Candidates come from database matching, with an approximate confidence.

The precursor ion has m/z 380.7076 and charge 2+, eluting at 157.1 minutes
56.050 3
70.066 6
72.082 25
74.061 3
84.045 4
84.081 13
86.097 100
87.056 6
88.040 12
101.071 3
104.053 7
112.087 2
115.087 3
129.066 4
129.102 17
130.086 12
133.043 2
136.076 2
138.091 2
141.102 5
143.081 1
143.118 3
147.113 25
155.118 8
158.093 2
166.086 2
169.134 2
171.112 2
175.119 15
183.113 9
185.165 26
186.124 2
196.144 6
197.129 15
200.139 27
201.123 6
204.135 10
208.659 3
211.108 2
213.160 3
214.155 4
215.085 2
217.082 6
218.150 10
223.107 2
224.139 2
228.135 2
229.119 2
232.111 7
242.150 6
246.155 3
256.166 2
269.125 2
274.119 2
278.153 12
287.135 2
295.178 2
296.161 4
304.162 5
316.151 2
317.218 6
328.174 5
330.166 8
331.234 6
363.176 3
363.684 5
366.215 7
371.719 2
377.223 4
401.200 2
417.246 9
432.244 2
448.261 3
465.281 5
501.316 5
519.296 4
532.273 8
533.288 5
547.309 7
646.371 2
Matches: {"NLTDLGK": "90%"}
Modifications: none | Molecular formula: C32H57N9O12 | Explained intensity: 44% | Cleavages seen: 6 of 6 | Precursor neutral mass: 759.401 Da | Order not fixed by the main ion series: none
Peaks accounted for: 74.061 imm. T; 84.081 imm. K-17; 86.097 imm. L/I; 87.056 a1; 88.040 imm. D; 129.102 y1-18; 130.086 y1-17; 147.113 y1; 186.124 y2-18; 200.139 a2; 204.135 y2; 211.108 b2-17; 228.135 b2; 317.218 y3; 330.166 internal-LTD; 432.244 y4; 533.288 y5; 646.371 y6

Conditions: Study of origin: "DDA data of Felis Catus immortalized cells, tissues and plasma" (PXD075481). Origin (species): Felis catus. Resource study building a PeptideAtlas of the domestic cat proteome from immortalized feline cell lines, several tissues and serum using DDA proteomics. Tissues come from a single healthy cat, acquired as technical replicate runs; the aim is identification coverage, not comparison between groups. The sample: material: brain tissue; health: healthy. Digestion of the proteins employed trypsin. Measured on Q Exactive HF (HCD).